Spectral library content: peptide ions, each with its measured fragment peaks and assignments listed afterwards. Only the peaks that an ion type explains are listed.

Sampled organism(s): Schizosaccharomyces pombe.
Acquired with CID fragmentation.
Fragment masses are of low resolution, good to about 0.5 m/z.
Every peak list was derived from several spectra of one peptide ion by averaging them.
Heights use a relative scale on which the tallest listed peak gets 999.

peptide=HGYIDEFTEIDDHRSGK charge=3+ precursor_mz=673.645
<peaks>
'292.90': 284 <y5++>
'340.30': 182 <b3-H2O+>
'455.50': 104 <y8-H2O++>
'464.50': 135 <y8++>
'473.50': 116 <b8-H2O++>
'584.40': 395 <y5+>
'585.40': 158 <y5+ 13C>
'586.40': 277 <b5+>
'625.20': 164 <b16+++>
'644.10': 132 <y11-H2O++>
'697.40': 111 <b6-H2O+>
'699.50': 170 <y6+>
'717.50': 198 <y12++>
'774.90': 187 <y13++>
'796.50': 181 <y7-H2O+>
'814.40': 397 <y7+>
'831.70': 227 <y14++>
'862.50': 250 <b7+>
'904.20': 292 <y15-H2O++>
'913.20': 375 <y15++>
'927.60': 181 <y8+>
'932.70': 435 <y16-H2O++>
'937.30': 158 <b16++>
'941.70': 999 <y16++>
'1435.70': 165 <b12+>
'1436.60': 127 <b12+ 13C>
</peaks>
Certainty: secure, 99%

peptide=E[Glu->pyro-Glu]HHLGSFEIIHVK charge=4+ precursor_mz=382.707
<peaks>
'192.20': 91 <y3++>
'246.20': 112 <y2+>
'248.80': 171 <y4++>
'278.70': 71 <b5++>
'305.20': 235 <y5++>
'313.20': 97 <b6-H2O++>
'322.30': 79 <b6++>
'360.90': 143 <y6-H2O++>
'365.20': 362 <y3-H2O+>
'395.80': 78 <b7++>
'428.40': 87 <b11+++>
'443.40': 111 <y7++>
'451.40': 308 <b8-H2O++>
'460.40': 999 <b8++>
'486.80': 98 <y8++>
'496.30': 479 <y4+>
'497.40': 126 <y4+ 13C>
'506.50': 69 <y9-H2O++>
'508.00': 113 <b9-H2O++>
'515.50': 113 <y9++>
'516.90': 268 <b9++>
'556.30': 69 <b5+>
'609.50': 131 <y5+>
'625.30': 96 <b6-H2O+>
'919.40': 167 <b8+>
'920.50': 76 <b8+ 13C>
</peaks>
Certainty: secure, 99%